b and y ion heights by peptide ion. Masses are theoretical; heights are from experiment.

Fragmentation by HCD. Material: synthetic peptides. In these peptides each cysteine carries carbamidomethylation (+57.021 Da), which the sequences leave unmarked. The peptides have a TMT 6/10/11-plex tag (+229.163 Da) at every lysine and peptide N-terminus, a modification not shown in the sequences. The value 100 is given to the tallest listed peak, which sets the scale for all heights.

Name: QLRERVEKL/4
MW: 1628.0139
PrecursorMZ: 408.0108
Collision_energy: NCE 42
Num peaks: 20
132.102 27 y1
304.857 17 b5^3
314.211 29 b3^2
337.880 2 b6^3
358.229 100 b1
359.239 13 y4^2
378.732 20 b4^2
380.894 12 b7^3
424.605 5 y8^3
437.290 10 y5^2
456.782 5 b5^2
471.313 31 b2
489.360 45 y2
501.811 19 y6^2
506.317 4 b6^2
570.838 29 b7^2
618.402 14 y3
717.471 7 y4
756.457 4 b4
1140.669 3 b7

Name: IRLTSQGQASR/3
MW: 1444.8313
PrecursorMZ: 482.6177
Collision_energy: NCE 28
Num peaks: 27
175.119 71 y1
250.181 26 b2^2
262.151 12 y2
306.723 3 b3^2
323.667 2 y6^2
333.188 23 y3
343.254 18 b1
357.247 4 b4^2
367.183 2 y7^2
400.763 8 b5^2
461.247 15 y4
464.793 19 b6^2
493.303 30 b7^2
499.355 2 b2
518.268 82 y5
552.299 6 y10^2
557.333 100 b8^2
592.851 53 b9^2
636.367 48 b10^2
713.487 1 b4
733.359 32 y7
800.519 3 b5
834.406 17 y8
928.578 2 b6
947.490 12 y9
985.599 5 b7
1113.658 3 b8

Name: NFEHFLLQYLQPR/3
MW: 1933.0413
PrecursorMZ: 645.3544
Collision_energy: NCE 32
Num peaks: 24
175.119 2 y1
272.172 9 y2
344.213 1 b1
379.195 100 b4^2
400.230 6 y3
452.729 70 b5^2
491.282 4 b2
509.271 38 b6^2
513.314 13 y4
565.813 14 b7^2
620.324 37 b3
629.843 13 b8^2
657.870 2 y10^2
676.378 27 y5
711.374 4 b9^2
757.383 26 b4
767.916 1 b10^2
804.436 38 y6
904.451 4 b5
917.520 39 y7
1017.536 3 b6
1030.604 24 y8
1130.620 2 b7
1177.673 8 y9